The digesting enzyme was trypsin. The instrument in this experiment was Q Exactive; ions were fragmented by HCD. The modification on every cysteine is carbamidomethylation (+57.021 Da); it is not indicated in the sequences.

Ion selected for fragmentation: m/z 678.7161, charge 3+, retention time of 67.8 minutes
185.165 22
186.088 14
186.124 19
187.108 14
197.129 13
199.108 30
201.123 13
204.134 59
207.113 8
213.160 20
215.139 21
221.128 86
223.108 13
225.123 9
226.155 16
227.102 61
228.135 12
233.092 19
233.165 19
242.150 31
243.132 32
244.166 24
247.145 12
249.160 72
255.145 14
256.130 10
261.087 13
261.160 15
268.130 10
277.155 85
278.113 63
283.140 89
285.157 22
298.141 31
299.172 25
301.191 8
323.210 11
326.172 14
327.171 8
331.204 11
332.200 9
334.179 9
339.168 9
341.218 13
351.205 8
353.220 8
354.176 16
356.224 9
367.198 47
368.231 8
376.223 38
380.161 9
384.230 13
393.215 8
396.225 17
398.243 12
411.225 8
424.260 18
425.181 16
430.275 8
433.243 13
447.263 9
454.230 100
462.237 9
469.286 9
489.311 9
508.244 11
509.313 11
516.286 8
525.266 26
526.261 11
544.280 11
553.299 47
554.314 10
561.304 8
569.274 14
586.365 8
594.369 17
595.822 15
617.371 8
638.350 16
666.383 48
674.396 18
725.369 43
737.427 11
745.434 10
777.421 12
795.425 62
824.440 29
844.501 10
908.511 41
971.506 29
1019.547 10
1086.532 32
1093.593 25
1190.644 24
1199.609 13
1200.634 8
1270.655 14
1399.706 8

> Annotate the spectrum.
204.13 is y2 +GK, 367.20 is y3 +Y, 454.23 is y4 +S, 553.30 is y5 +V, 666.38 is y6 +L, 795.43 is y7 +E, 908.51 is y8 +L, 1093.59 is y10 +GQ, 1190.64 is y11 +P, 595.82 is y11^2+, 277.16 is b2 +YL, 376.22 is b3 +V, 489.31 is b4 +L, 617.37 is b5 +Q, 844.50 is b8 +GVA, 186.12 is y2-18, 187.11 is y2-17, 777.42 is y7-18, 1019.55 is y9-17, 249.16 is a2, 228.14 is int(GVA), 283.14 is int(PGQ), 285.16 is int(QGV), 299.17 is int(LQG), 341.22 is int(VLQ), 354.18 is int(APGQ), 396.23 is int(PGQL), 398.24 is int(VLQG), 525.27 is int(PGQLE), 638.35 is int(PGQLEL)

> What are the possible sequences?
#1 YLVLQGVAPGQLELVSYGK, probability 0.99

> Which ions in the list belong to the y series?
y2, y3, y4, y5, y6, y7, y8, y10 and y11.

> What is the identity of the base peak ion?
The ion y4 gives the peak at m/z 454.230; it corresponds to the last 4 residues (SYGK), charge 1+.

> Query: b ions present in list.
b2, b3, b4, b5 and b8.